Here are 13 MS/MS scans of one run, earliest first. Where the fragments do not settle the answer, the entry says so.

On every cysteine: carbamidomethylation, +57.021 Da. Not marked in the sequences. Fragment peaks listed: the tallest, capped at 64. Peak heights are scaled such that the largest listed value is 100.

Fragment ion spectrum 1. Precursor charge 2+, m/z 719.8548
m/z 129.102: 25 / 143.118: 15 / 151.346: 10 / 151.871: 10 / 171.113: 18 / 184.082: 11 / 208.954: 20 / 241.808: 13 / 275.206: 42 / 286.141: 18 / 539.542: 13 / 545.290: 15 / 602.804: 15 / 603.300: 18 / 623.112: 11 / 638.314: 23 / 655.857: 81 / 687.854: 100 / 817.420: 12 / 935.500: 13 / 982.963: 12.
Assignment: VADAM[Oxidation]KQM[Oxidation]QEKK 90%
Identified fragments:
m/z 129.102: 25 (y1-H2O) / 143.118: 15 (a2) / 151.346: 10 (unassigned) / 151.871: 10 (unassigned) / 171.113: 18 (b2) / 184.082: 11 (unassigned) / 208.954: 20 (unassigned) / 241.808: 13 (unassigned) / 275.206: 42 (y2) / 286.141: 18 (b3) / 539.542: 13 (unassigned) / 545.290: 15 (unassigned) / 602.804: 15 (unassigned) / 603.300: 18 (unassigned) / 623.112: 11 (unassigned) / 638.314: 23 (unassigned) / 655.857: 81 (unassigned) / 687.854: 100 (prec-CH4SO^2) / 817.420: 12 (unassigned) / 935.500: 13 (y7) / 982.963: 12 (unassigned).

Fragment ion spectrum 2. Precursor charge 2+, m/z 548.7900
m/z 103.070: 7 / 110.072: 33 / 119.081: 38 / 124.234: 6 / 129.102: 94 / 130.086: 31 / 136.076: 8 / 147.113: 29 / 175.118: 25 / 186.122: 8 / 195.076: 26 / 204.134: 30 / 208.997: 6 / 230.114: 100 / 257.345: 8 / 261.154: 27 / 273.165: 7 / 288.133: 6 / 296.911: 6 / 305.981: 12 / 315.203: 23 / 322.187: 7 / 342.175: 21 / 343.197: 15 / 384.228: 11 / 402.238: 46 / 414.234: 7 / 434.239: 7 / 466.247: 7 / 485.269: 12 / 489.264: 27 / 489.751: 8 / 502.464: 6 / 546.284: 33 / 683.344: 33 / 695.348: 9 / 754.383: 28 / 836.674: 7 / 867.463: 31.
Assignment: TQLAHGSPTGK 99%
Identified fragments:
m/z 103.070: 7 (unassigned) / 110.072: 33 (Imm-H) / 119.081: 38 (unassigned) / 124.234: 6 (unassigned) / 129.102: 94 (y1-H2O) / 130.086: 31 (y1-NH3) / 136.076: 8 (unassigned) / 147.113: 29 (y1) / 175.118: 25 (unassigned) / 186.122: 8 (y2-H2O) / 195.076: 26 (unassigned) / 204.134: 30 (y2) / 208.997: 6 (unassigned) / 230.114: 100 (b2) / 257.345: 8 (unassigned) / 261.154: 27 (unassigned) / 273.165: 7 (unassigned) / 288.133: 6 (unassigned) / 296.911: 6 (unassigned) / 305.981: 12 (unassigned) / 315.203: 23 (a3) / 322.187: 7 (int(LAH)) / 342.175: 21 (y7^2) / 343.197: 15 (b3) / 384.228: 11 (y4-H2O) / 402.238: 46 (y4) / 414.234: 7 (b4) / 434.239: 7 (y9^2) / 466.247: 7 (unassigned) / 485.269: 12 (unassigned) / 489.264: 27 (y5) / 489.751: 8 (y10-NH3^2) / 502.464: 6 (unassigned) / 546.284: 33 (y6) / 683.344: 33 (y7) / 695.348: 9 (b7) / 754.383: 28 (y8) / 836.674: 7 (unassigned) / 867.463: 31 (y9).

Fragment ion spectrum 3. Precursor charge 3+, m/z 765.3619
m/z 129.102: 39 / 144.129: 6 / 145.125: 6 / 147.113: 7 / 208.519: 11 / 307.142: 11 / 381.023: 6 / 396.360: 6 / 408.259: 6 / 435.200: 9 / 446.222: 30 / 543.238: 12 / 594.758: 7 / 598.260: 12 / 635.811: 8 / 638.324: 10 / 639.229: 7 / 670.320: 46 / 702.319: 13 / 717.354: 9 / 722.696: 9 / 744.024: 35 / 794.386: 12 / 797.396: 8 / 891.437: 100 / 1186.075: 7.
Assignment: RPM[Oxidation]GQM[Oxidation]KPDDSKPPVYGACK 90%
Identified fragments:
m/z 129.102: 39 (y1-H2O) / 144.129: 6 (unassigned) / 145.125: 6 (unassigned) / 147.113: 7 (y1) / 208.519: 11 (unassigned) / 307.142: 11 (y2) / 381.023: 6 (unassigned) / 396.360: 6 (unassigned) / 408.259: 6 (unassigned) / 435.200: 9 (y4) / 446.222: 30 (y8^2) / 543.238: 12 (int(PDDSK)) / 594.758: 7 (b10^2) / 598.260: 12 (y5) / 635.811: 8 (unassigned) / 638.324: 10 (unassigned) / 639.229: 7 (unassigned) / 670.320: 46 (unassigned) / 702.319: 13 (b12^2) / 717.354: 9 (unassigned) / 722.696: 9 (unassigned) / 744.024: 35 (prec-CH4SO^3) / 794.386: 12 (y7) / 797.396: 8 (unassigned) / 891.437: 100 (y8) / 1186.075: 7 (unassigned).

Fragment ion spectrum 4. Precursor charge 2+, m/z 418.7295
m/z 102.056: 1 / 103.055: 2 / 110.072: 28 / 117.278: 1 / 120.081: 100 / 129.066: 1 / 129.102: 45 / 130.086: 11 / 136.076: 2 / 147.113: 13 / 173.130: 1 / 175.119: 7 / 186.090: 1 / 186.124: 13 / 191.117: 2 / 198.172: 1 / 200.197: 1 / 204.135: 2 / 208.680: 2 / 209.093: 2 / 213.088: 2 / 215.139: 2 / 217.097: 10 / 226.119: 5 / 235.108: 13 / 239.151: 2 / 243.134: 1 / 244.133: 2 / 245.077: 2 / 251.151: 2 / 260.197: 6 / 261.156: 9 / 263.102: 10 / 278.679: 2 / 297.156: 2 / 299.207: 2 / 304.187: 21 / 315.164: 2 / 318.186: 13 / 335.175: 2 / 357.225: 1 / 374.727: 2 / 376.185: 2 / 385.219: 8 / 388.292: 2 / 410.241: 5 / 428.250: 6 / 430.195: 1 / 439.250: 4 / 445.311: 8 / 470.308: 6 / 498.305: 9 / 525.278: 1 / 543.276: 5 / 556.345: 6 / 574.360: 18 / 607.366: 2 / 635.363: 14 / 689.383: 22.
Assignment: FDEGKLK 99%
Identified fragments:
m/z 102.056: 1 (Imm-E) / 103.055: 2 (unassigned) / 110.072: 28 (unassigned) / 117.278: 1 (unassigned) / 120.081: 100 (Imm-F) / 129.066: 1 (unassigned) / 129.102: 45 (y1-H2O) / 130.086: 11 (y1-NH3) / 136.076: 2 (unassigned) / 147.113: 13 (y1) / 173.130: 1 (unassigned) / 175.119: 7 (unassigned) / 186.090: 1 (unassigned) / 186.124: 13 (int(GK)) / 191.117: 2 (unassigned) / 198.172: 1 (unassigned) / 200.197: 1 (unassigned) / 204.135: 2 (unassigned) / 208.680: 2 (unassigned) / 209.093: 2 (unassigned) / 213.088: 2 (unassigned) / 215.139: 2 (unassigned) / 217.097: 10 (unassigned) / 226.119: 5 (unassigned) / 235.108: 13 (a2) / 239.151: 2 (unassigned) / 243.134: 1 (unassigned) / 244.133: 2 (unassigned) / 245.077: 2 (int(DE)) / 251.151: 2 (unassigned) / 260.197: 6 (y2) / 261.156: 9 (unassigned) / 263.102: 10 (b2) / 278.679: 2 (y5-H2O^2) / 297.156: 2 (int(EGK-H2O)) / 299.207: 2 (int(GKL)) / 304.187: 21 (unassigned) / 315.164: 2 (int(EGK)) / 318.186: 13 (unassigned) / 335.175: 2 (unassigned) / 357.225: 1 (unassigned) / 374.727: 2 (unassigned) / 376.185: 2 (unassigned) / 385.219: 8 (unassigned) / 388.292: 2 (y3) / 410.241: 5 (unassigned) / 428.250: 6 (int(EGKL)) / 430.195: 1 (int(DEGK)) / 439.250: 4 (unassigned) / 445.311: 8 (y4) / 470.308: 6 (unassigned) / 498.305: 9 (unassigned) / 525.278: 1 (unassigned) / 543.276: 5 (unassigned) / 556.345: 6 (y5-H2O) / 574.360: 18 (y5) / 607.366: 2 (unassigned) / 635.363: 14 (unassigned) / 689.383: 22 (y6).

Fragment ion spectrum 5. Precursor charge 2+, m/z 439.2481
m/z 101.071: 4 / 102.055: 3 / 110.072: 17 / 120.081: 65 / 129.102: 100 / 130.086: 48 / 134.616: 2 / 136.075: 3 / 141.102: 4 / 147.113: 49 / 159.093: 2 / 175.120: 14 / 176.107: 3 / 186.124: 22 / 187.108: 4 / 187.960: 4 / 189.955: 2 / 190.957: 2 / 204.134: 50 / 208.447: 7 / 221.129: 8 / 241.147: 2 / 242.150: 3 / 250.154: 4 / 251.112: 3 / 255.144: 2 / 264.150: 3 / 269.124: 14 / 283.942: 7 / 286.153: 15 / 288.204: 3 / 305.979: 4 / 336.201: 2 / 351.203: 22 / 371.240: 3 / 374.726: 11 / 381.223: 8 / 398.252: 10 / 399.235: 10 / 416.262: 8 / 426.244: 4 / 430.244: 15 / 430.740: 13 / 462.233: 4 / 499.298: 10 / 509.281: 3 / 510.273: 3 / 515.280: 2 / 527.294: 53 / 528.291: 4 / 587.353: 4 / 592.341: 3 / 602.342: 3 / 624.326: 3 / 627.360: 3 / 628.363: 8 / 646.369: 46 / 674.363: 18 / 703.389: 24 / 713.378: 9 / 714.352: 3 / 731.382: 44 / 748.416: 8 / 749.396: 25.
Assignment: ERIQFGK 99%
Identified fragments:
m/z 101.071: 4 (Imm-Q) / 102.055: 3 (a1) / 110.072: 17 (unassigned) / 120.081: 65 (Imm-F) / 129.102: 100 (y1-H2O) / 130.086: 48 (y1-NH3) / 134.616: 2 (unassigned) / 136.075: 3 (unassigned) / 141.102: 4 (unassigned) / 147.113: 49 (y1) / 159.093: 2 (unassigned) / 175.120: 14 (unassigned) / 176.107: 3 (unassigned) / 186.124: 22 (y2-H2O) / 187.108: 4 (y2-NH3) / 187.960: 4 (unassigned) / 189.955: 2 (unassigned) / 190.957: 2 (unassigned) / 204.134: 50 (y2) / 208.447: 7 (unassigned) / 221.129: 8 (unassigned) / 241.147: 2 (unassigned) / 242.150: 3 (int(IQ)) / 250.154: 4 (unassigned) / 251.112: 3 (unassigned) / 255.144: 2 (b4-H2O^2) / 264.150: 3 (b4^2) / 269.124: 14 (b2-NH3) / 283.942: 7 (unassigned) / 286.153: 15 (b2) / 288.204: 3 (unassigned) / 305.979: 4 (unassigned) / 336.201: 2 (unassigned) / 351.203: 22 (y3) / 371.240: 3 (a3) / 374.726: 11 (y6^2) / 381.223: 8 (b3-H2O) / 398.252: 10 (int(RIQ)) / 399.235: 10 (b3) / 416.262: 8 (unassigned) / 426.244: 4 (unassigned) / 430.244: 15 (prec-H2O^2) / 430.740: 13 (unassigned) / 462.233: 4 (y4-NH3) / 499.298: 10 (a4) / 509.281: 3 (b4-H2O) / 510.273: 3 (unassigned) / 515.280: 2 (unassigned) / 527.294: 53 (b4) / 528.291: 4 (unassigned) / 587.353: 4 (unassigned) / 592.341: 3 (y5) / 602.342: 3 (unassigned) / 624.326: 3 (unassigned) / 627.360: 3 (unassigned) / 628.363: 8 (unassigned) / 646.369: 46 (a5) / 674.363: 18 (b5) / 703.389: 24 (a6) / 713.378: 9 (b6-H2O) / 714.352: 3 (b6-NH3) / 731.382: 44 (b6) / 748.416: 8 (unassigned) / 749.396: 25 (unassigned).

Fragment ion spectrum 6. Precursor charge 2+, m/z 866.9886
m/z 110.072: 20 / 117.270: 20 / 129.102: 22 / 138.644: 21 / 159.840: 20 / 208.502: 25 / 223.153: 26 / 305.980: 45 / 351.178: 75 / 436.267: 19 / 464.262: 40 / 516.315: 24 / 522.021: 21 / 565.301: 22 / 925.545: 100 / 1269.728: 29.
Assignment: GGVHLTKDPNVVGQLAK 90%
Identified fragments:
m/z 110.072: 20 (Imm-H) / 117.270: 20 (unassigned) / 129.102: 22 (y1-H2O) / 138.644: 21 (unassigned) / 159.840: 20 (unassigned) / 208.502: 25 (unassigned) / 223.153: 26 (unassigned) / 305.980: 45 (unassigned) / 351.178: 75 (b4) / 436.267: 19 (a5) / 464.262: 40 (b5) / 516.315: 24 (y5) / 522.021: 21 (unassigned) / 565.301: 22 (unassigned) / 925.545: 100 (y9) / 1269.728: 29 (y12).

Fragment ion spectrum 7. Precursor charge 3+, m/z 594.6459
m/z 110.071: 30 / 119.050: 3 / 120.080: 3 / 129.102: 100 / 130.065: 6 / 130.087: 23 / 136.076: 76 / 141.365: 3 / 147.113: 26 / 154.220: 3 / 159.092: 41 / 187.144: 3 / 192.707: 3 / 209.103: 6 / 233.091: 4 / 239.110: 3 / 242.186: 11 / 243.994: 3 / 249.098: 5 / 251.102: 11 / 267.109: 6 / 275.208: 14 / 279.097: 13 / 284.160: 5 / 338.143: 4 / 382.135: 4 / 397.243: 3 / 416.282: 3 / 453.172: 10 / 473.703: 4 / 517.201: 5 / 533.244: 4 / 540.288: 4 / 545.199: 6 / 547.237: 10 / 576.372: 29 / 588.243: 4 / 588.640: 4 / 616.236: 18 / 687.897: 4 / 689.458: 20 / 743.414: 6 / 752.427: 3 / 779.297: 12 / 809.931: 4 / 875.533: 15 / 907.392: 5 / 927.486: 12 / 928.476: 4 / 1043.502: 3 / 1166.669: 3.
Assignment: YDEHAYKWLSTLKK 99%
Identified fragments:
m/z 110.071: 30 (Imm-H) / 119.050: 3 (unassigned) / 120.080: 3 (unassigned) / 129.102: 100 (y1-H2O) / 130.065: 6 (unassigned) / 130.087: 23 (y1-NH3) / 136.076: 76 (Imm-Y) / 141.365: 3 (unassigned) / 147.113: 26 (y1) / 154.220: 3 (unassigned) / 159.092: 41 (Imm-W) / 187.144: 3 (unassigned) / 192.707: 3 (unassigned) / 209.103: 6 (int(HA)) / 233.091: 4 (unassigned) / 239.110: 3 (unassigned) / 242.186: 11 (int(LK)) / 243.994: 3 (unassigned) / 249.098: 5 (int(EH-H2O)) / 251.102: 11 (a2) / 267.109: 6 (int(EH)) / 275.208: 14 (y2) / 279.097: 13 (b2) / 284.160: 5 (unassigned) / 338.143: 4 (int(EHA)) / 382.135: 4 (int(DEH)) / 397.243: 3 (unassigned) / 416.282: 3 (unassigned) / 453.172: 10 (int(DEHA)) / 473.703: 4 (unassigned) / 517.201: 5 (a4) / 533.244: 4 (unassigned) / 540.288: 4 (y13^3) / 545.199: 6 (b4) / 547.237: 10 (b8^2) / 576.372: 29 (y5) / 588.243: 4 (a5) / 588.640: 4 (prec-H2O^3) / 616.236: 18 (b5) / 687.897: 4 (y11^2) / 689.458: 20 (y6) / 743.414: 6 (y12-H2O^2) / 752.427: 3 (unassigned) / 779.297: 12 (b6) / 809.931: 4 (y13^2) / 875.533: 15 (y7) / 907.392: 5 (b7) / 927.486: 12 (unassigned) / 928.476: 4 (unassigned) / 1043.502: 3 (unassigned) / 1166.669: 3 (unassigned).

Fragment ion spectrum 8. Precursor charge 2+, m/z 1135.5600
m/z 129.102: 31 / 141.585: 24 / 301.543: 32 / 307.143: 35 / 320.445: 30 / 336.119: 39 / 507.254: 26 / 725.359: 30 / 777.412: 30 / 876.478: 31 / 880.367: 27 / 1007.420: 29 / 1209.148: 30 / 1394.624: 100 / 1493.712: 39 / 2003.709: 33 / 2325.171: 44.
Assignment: TKDGYIVVGAGNNQQFATVCK 90%
Identified fragments:
m/z 129.102: 31 (y1-H2O) / 141.585: 24 (unassigned) / 301.543: 32 (unassigned) / 307.143: 35 (y2) / 320.445: 30 (unassigned) / 336.119: 39 (int(DGY)) / 507.254: 26 (y4) / 725.359: 30 (y6) / 777.412: 30 (b7) / 876.478: 31 (b8) / 880.367: 27 (unassigned) / 1007.420: 29 (unassigned) / 1209.148: 30 (unassigned) / 1394.624: 100 (y13) / 1493.712: 39 (y14) / 2003.709: 33 (unassigned) / 2325.171: 44 (unassigned).

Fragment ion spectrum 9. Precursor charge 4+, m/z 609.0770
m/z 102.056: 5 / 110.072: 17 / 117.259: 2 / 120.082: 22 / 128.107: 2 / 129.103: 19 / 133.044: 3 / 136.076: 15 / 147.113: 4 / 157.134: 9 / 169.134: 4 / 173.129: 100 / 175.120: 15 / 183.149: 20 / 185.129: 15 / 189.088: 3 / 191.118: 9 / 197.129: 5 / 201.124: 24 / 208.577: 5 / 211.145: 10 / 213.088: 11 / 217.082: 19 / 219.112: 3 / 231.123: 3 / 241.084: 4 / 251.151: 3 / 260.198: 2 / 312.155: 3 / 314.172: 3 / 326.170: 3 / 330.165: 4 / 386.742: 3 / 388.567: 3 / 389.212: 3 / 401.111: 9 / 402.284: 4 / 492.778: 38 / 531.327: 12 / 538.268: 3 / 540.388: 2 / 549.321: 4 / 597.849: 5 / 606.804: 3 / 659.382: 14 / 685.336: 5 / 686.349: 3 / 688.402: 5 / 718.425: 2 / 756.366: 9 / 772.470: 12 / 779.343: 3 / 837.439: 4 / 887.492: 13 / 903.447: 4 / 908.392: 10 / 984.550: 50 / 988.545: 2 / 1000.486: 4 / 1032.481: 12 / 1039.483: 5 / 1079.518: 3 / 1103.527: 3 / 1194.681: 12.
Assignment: SLEECLEKHLPLPDLQEVKR 99%
Identified fragments:
m/z 102.056: 5 (Imm-E) / 110.072: 17 (Imm-H) / 117.259: 2 (unassigned) / 120.082: 22 (unassigned) / 128.107: 2 (unassigned) / 129.103: 19 (unassigned) / 133.044: 3 (Imm-C(cam)) / 136.076: 15 (unassigned) / 147.113: 4 (unassigned) / 157.134: 9 (unassigned) / 169.134: 4 (unassigned) / 173.129: 100 (a2) / 175.120: 15 (y1) / 183.149: 20 (int(LP-CO)) / 185.129: 15 (unassigned) / 189.088: 3 (unassigned) / 191.118: 9 (unassigned) / 197.129: 5 (unassigned) / 201.124: 24 (b2) / 208.577: 5 (unassigned) / 211.145: 10 (int(LP)) / 213.088: 11 (int(PD)) / 217.082: 19 (unassigned) / 219.112: 3 (unassigned) / 231.123: 3 (unassigned) / 241.084: 4 (unassigned) / 251.151: 3 (int(HL)) / 260.198: 2 (unassigned) / 312.155: 3 (b3-H2O) / 314.172: 3 (unassigned) / 326.170: 3 (int(LPD)) / 330.165: 4 (b3) / 386.742: 3 (y6^2) / 388.567: 3 (unassigned) / 389.212: 3 (unassigned) / 401.111: 9 (unassigned) / 402.284: 4 (y3) / 492.778: 38 (y8^2) / 531.327: 12 (y4) / 538.268: 3 (unassigned) / 540.388: 2 (unassigned) / 549.321: 4 (y9^2) / 597.849: 5 (y10^2) / 606.804: 3 (unassigned) / 659.382: 14 (y5) / 685.336: 5 (unassigned) / 686.349: 3 (unassigned) / 688.402: 5 (unassigned) / 718.425: 2 (unassigned) / 756.366: 9 (unassigned) / 772.470: 12 (y6) / 779.343: 3 (unassigned) / 837.439: 4 (unassigned) / 887.492: 13 (y7) / 903.447: 4 (unassigned) / 908.392: 10 (unassigned) / 984.550: 50 (y8) / 988.545: 2 (unassigned) / 1000.486: 4 (unassigned) / 1032.481: 12 (unassigned) / 1039.483: 5 (unassigned) / 1079.518: 3 (unassigned) / 1103.527: 3 (unassigned) / 1194.681: 12 (y10).

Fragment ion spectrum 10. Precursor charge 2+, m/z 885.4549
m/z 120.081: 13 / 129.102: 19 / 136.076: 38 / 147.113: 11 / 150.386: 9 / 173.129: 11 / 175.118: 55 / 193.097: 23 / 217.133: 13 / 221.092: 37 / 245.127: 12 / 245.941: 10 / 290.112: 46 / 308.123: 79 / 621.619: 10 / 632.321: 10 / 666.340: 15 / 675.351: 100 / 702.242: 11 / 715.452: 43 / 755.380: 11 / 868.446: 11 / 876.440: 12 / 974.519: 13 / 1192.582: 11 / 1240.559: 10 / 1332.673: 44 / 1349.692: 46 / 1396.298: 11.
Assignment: GYSIPFMGSDVSVVRR 90%
Identified fragments:
m/z 120.081: 13 (Imm-F) / 129.102: 19 (unassigned) / 136.076: 38 (Imm-Y) / 147.113: 11 (unassigned) / 150.386: 9 (unassigned) / 173.129: 11 (unassigned) / 175.118: 55 (y1) / 193.097: 23 (a2) / 217.133: 13 (int(PF-CO)) / 221.092: 37 (b2) / 245.127: 12 (int(PF)) / 245.941: 10 (unassigned) / 290.112: 46 (b3-H2O) / 308.123: 79 (b3) / 621.619: 10 (unassigned) / 632.321: 10 (unassigned) / 666.340: 15 (y12-H2O^2) / 675.351: 100 (y12^2) / 702.242: 11 (unassigned) / 715.452: 43 (y6) / 755.380: 11 (unassigned) / 868.446: 11 (unassigned) / 876.440: 12 (prec-H2O^2) / 974.519: 13 (unassigned) / 1192.582: 11 (unassigned) / 1240.559: 10 (unassigned) / 1332.673: 44 (y12-NH3) / 1349.692: 46 (y12) / 1396.298: 11 (unassigned).

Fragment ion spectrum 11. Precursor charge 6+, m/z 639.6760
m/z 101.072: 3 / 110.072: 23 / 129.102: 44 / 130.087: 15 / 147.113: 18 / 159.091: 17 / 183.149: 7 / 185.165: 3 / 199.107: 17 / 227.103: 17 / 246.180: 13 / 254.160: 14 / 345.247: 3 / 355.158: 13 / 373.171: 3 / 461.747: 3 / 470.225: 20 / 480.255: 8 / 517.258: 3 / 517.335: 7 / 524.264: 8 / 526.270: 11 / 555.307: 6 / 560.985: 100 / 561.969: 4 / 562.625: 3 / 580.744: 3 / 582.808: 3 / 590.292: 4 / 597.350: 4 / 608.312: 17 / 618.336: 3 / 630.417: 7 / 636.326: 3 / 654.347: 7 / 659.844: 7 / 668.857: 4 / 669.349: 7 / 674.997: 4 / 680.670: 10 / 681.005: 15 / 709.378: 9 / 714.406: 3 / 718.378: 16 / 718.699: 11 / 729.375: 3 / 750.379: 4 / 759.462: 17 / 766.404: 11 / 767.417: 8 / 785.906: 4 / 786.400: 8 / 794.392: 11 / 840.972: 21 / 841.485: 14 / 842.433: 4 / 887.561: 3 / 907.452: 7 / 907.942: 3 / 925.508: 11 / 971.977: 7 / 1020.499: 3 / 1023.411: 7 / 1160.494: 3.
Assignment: IPEQSVLLLHACAHNPTGVDPRPEQWKEIATVVK 90%
Identified fragments:
m/z 101.072: 3 (Imm-Q) / 110.072: 23 (Imm-H) / 129.102: 44 (y1-H2O) / 130.087: 15 (y1-NH3) / 147.113: 18 (y1) / 159.091: 17 (Imm-W) / 183.149: 7 (a2) / 185.165: 3 (unassigned) / 199.107: 17 (int(PT)) / 227.103: 17 (int(PE)) / 246.180: 13 (y2) / 254.160: 14 (int(PR)) / 345.247: 3 (y3) / 355.158: 13 (int(PEQ)) / 373.171: 3 (int(TGVD)) / 461.747: 3 (unassigned) / 470.225: 20 (int(PTGVD)) / 480.255: 8 (int(PRPE)) / 517.258: 3 (unassigned) / 517.335: 7 (y5) / 524.264: 8 (unassigned) / 526.270: 11 (unassigned) / 555.307: 6 (unassigned) / 560.985: 100 (y14^3) / 561.969: 4 (b15^3) / 562.625: 3 (unassigned) / 580.744: 3 (unassigned) / 582.808: 3 (unassigned) / 590.292: 4 (unassigned) / 597.350: 4 (unassigned) / 608.312: 17 (int(PRPEQ)) / 618.336: 3 (unassigned) / 630.417: 7 (y6) / 636.326: 3 (b6-H2O) / 654.347: 7 (b6) / 659.844: 7 (unassigned) / 668.857: 4 (unassigned) / 669.349: 7 (unassigned) / 674.997: 4 (unassigned) / 680.670: 10 (unassigned) / 681.005: 15 (unassigned) / 709.378: 9 (unassigned) / 714.406: 3 (y12^2) / 718.378: 16 (b20^3) / 718.699: 11 (unassigned) / 729.375: 3 (unassigned) / 750.379: 4 (unassigned) / 759.462: 17 (y7) / 766.404: 11 (unassigned) / 767.417: 8 (b7) / 785.906: 4 (unassigned) / 786.400: 8 (unassigned) / 794.392: 11 (int(PRPEQW)) / 840.972: 21 (y14^2) / 841.485: 14 (unassigned) / 842.433: 4 (b15^2) / 887.561: 3 (y8) / 907.452: 7 (unassigned) / 907.942: 3 (unassigned) / 925.508: 11 (unassigned) / 971.977: 7 (unassigned) / 1020.499: 3 (unassigned) / 1023.411: 7 (unassigned) / 1160.494: 3 (unassigned).

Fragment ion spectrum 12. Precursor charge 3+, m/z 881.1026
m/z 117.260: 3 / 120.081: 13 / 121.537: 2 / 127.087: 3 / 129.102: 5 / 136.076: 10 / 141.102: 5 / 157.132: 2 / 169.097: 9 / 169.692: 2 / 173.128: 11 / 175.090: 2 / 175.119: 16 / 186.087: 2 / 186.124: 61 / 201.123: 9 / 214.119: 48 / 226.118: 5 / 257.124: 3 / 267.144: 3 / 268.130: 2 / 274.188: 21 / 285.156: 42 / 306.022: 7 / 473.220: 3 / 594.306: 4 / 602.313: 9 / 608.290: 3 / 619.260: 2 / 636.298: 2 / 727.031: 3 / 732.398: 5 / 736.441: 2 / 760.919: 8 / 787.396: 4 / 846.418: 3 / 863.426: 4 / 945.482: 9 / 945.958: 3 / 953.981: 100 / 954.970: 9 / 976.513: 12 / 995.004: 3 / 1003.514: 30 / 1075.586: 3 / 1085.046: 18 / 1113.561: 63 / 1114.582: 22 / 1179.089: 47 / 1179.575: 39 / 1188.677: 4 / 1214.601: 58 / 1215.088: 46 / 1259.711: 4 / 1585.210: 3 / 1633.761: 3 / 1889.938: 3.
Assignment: NVAMGYVPCEYSRPGTMLLVEVR 90%
Identified fragments:
m/z 117.260: 3 (unassigned) / 120.081: 13 (unassigned) / 121.537: 2 (unassigned) / 127.087: 3 (unassigned) / 129.102: 5 (unassigned) / 136.076: 10 (Imm-Y) / 141.102: 5 (unassigned) / 157.132: 2 (unassigned) / 169.097: 9 (unassigned) / 169.692: 2 (unassigned) / 173.128: 11 (unassigned) / 175.090: 2 (unassigned) / 175.119: 16 (y1) / 186.087: 2 (unassigned) / 186.124: 61 (a2) / 201.123: 9 (unassigned) / 214.119: 48 (b2) / 226.118: 5 (unassigned) / 257.124: 3 (unassigned) / 267.144: 3 (b3-H2O) / 268.130: 2 (b3-NH3) / 274.188: 21 (y2) / 285.156: 42 (b3) / 306.022: 7 (unassigned) / 473.220: 3 (b5) / 594.306: 4 (unassigned) / 602.313: 9 (unassigned) / 608.290: 3 (unassigned) / 619.260: 2 (b6-NH3) / 636.298: 2 (unassigned) / 727.031: 3 (unassigned) / 732.398: 5 (unassigned) / 736.441: 2 (unassigned) / 760.919: 8 (y13^2) / 787.396: 4 (unassigned) / 846.418: 3 (unassigned) / 863.426: 4 (unassigned) / 945.482: 9 (unassigned) / 945.958: 3 (unassigned) / 953.981: 100 (y16^2) / 954.970: 9 (unassigned) / 976.513: 12 (unassigned) / 995.004: 3 (y17-NH3^2) / 1003.514: 30 (y17^2) / 1075.586: 3 (unassigned) / 1085.046: 18 (y18^2) / 1113.561: 63 (y19^2) / 1114.582: 22 (unassigned) / 1179.089: 47 (y20^2) / 1179.575: 39 (unassigned) / 1188.677: 4 (unassigned) / 1214.601: 58 (y21^2) / 1215.088: 46 (unassigned) / 1259.711: 4 (unassigned) / 1585.210: 3 (unassigned) / 1633.761: 3 (unassigned) / 1889.938: 3 (y16-NH3).

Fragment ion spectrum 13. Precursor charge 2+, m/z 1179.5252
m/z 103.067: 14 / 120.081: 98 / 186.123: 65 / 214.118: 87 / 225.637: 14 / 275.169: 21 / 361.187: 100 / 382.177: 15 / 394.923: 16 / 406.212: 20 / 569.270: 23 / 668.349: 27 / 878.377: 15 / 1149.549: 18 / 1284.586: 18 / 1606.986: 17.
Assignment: NVFFSPMSM[Oxidation]SCALAMVYMGAK 35%; NVFFSPM[Oxidation]SMSCALAMVYMGAK 30%; NVFFSPMSMSCALAM[Oxidation]VYMGAK 25%
Identified fragments (top candidate):
m/z 103.067: 14 (unassigned) / 120.081: 98 (Imm-F) / 186.123: 65 (a2) / 214.118: 87 (b2) / 225.637: 14 (unassigned) / 275.169: 21 (y3) / 361.187: 100 (b3) / 382.177: 15 (int(FFS)) / 394.923: 16 (unassigned) / 406.212: 20 (y4) / 569.270: 23 (y5) / 668.349: 27 (y6) / 878.377: 15 (unassigned) / 1149.549: 18 (unassigned) / 1284.586: 18 (y12-NH3) / 1606.986: 17 (unassigned).

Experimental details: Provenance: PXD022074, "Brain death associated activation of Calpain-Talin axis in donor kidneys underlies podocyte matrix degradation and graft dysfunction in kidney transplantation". Species: Homo sapiens. The sample: run type: fraction series; material: kidney cortex biopsy, pooled; fraction: gel slice 15. Peptides were generated by digestion with trypsin. Instrument | Q Exactive HF.